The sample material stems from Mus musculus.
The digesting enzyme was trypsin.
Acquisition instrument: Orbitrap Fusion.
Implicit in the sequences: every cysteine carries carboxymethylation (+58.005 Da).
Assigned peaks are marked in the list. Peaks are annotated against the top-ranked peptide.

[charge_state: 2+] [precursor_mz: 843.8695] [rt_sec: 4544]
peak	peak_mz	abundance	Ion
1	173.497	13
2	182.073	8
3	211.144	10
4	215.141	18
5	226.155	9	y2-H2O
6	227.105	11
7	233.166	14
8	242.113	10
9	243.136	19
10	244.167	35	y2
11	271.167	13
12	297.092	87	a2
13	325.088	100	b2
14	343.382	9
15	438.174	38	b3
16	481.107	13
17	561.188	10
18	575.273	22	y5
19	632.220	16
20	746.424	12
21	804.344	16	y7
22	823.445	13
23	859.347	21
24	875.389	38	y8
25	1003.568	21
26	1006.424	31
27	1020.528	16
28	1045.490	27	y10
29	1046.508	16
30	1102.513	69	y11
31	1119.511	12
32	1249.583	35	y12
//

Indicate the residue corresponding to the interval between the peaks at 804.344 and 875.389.
Delta = 71.045; match: alanine (A) (residue mass 71.037).

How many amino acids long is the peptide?
Length: 15 residues.

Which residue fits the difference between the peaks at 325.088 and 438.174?
The two peaks differ by 113.086; this matches leucine or isoleucine (L/I), residue mass 113.084.

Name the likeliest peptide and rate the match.
CYLFGGLANDSEDPK, probability 99%